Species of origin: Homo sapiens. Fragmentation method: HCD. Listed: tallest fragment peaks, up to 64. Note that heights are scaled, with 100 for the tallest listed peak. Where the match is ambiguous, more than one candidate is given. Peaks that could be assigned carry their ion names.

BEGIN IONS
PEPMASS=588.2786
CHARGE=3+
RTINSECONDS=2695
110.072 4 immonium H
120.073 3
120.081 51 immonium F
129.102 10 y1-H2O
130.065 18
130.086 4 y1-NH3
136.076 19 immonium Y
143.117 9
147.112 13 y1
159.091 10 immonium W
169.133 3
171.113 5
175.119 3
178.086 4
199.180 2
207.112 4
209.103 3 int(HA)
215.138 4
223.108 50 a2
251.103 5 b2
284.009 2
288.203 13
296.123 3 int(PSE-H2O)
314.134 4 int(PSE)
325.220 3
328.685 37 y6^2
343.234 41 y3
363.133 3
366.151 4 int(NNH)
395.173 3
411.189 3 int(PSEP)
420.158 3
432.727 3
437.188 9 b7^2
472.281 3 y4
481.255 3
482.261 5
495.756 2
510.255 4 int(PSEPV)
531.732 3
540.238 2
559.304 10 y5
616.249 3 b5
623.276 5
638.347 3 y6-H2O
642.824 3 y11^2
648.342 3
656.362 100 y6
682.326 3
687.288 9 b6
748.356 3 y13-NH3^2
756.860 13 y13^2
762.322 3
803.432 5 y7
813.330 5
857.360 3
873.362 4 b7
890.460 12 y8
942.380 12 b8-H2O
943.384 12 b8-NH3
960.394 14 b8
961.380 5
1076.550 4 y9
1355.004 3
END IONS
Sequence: SYNNHAWSFPSEPVK (prob. 99%)
Mods: none
Elemental formula: C81H111N21O24
Monoisotopic mass: 1761.8111 Da
Precursor mass error: +1.6 ppm
Matched intensity: 79%